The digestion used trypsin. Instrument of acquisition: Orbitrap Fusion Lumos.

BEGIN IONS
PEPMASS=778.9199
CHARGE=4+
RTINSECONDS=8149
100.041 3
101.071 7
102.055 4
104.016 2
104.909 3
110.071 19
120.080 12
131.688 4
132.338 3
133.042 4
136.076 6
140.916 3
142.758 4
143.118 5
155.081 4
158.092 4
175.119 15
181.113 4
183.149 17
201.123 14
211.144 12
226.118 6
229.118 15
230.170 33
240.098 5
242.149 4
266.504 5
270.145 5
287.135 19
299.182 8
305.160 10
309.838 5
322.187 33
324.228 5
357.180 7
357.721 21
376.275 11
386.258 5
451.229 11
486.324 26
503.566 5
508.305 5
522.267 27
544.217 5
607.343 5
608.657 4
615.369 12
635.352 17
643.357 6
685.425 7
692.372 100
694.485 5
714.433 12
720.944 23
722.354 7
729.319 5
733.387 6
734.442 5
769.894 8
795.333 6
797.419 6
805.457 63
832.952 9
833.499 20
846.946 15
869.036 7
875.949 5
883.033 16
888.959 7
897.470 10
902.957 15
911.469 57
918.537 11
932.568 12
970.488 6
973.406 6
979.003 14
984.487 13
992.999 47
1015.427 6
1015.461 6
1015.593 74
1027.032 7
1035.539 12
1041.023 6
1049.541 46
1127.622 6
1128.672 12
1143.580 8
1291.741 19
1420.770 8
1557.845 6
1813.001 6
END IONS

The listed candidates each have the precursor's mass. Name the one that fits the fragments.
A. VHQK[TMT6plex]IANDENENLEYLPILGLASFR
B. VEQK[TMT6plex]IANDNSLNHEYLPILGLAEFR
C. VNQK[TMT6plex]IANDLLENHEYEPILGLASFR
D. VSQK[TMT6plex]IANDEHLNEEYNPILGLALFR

Candidate B, VEQK[TMT6plex]IANDNSLNHEYLPILGLAEFR. b and y ions that find a matching peak: 2 for A, 24 for B, 2 for C and 2 for D.

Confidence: near certain, 99%
Fragment ions:
y1	175.12
y2	322.19
y3	451.23
y3 2+	226.12
y4	522.27
y5	635.35
y6	692.37
y7	805.46
y8	918.54
y9	1015.59
y9 2+	508.31
y10	1128.67
y11	1291.74
y13	1557.85
y20 2+	1143.58
b2	229.12
b3	357.18
b4	714.43
b4 2+	357.72
b8	1127.62
b13 2+	846.95
b14 2+	911.47
b15 2+	993.00
b16 2+	1049.54
y1-NH3	158.09
y2-NH3	305.16
b14-NH3 2+	902.96
b15-NH3 2+	984.49
b16-NH3 2+	1041.02
a2	201.12
int. LP-CO	183.15
int. LP	211.14
int. GLA	242.15
int. LPI	324.23
int. QK[TMT6plex]	486.32
int. NHEY	544.22
int. EQK[TMT6plex]	615.37
imm(Q)	101.07
imm(E)	102.06
imm(H)	110.07
imm(F)	120.08
imm(Y)	136.08
cleaved tag	230.17